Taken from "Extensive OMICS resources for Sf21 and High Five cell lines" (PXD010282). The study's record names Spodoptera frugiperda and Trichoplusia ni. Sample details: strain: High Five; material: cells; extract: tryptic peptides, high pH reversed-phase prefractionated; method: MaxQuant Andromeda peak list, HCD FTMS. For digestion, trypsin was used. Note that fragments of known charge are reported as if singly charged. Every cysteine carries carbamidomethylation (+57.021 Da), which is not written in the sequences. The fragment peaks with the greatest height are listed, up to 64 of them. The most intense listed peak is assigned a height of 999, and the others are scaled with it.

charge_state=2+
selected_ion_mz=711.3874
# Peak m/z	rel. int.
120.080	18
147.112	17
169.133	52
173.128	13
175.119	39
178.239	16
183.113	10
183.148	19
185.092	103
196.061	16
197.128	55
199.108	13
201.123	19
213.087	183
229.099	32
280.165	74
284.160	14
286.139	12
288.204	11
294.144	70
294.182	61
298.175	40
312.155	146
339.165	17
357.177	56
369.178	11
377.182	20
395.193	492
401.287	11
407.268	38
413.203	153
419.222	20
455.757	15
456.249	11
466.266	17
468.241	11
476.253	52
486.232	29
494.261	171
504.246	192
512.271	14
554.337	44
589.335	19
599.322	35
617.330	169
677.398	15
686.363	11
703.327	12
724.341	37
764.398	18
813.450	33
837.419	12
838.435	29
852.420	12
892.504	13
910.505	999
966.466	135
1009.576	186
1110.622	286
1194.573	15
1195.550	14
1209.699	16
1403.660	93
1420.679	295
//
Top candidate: DPVTVPTSAFIFK, 99%
PTMs: none | Formula: C68H104N14O19 | Theoretical neutral mass: 1420.7602 Da | Error: +0.0 ppm | Share of listed intensity explained: 78% | Bonds covered: 9 of 12 | Taxon: Trichoplusia ni | Measured neutral mass: 1420.760 Da
Assignments: 120.080 = imm F, 147.112 = y1, 169.133 = internal-PV-CO, 173.128 = internal-VT-CO, 183.113 = internal-VT-H2O, 185.092 = a2, 197.128 = internal-PV, 199.108 = internal-PT, 201.123 = internal-VT, 213.087 = b2, 280.165 = internal-PVT-H2O, 284.160 = a3, 286.139 = internal-PTS, 294.144 = b3-H2O, 294.182 = y2, 298.175 = internal-PVT, 312.155 = b3, 357.177 = internal-PTSA, 395.193 = b4-H2O, 407.268 = y3, 413.203 = b4, 455.757 = y8++, 494.261 = b5-H2O, 504.246 = internal-PTSAF, 512.271 = b5, 554.337 = y4, 617.330 = internal-PTSAFI, 813.450 = y7, 892.504 = y8-H2O, 910.505 = y8, 1009.576 = y9, 1110.622 = y10, 1209.699 = y11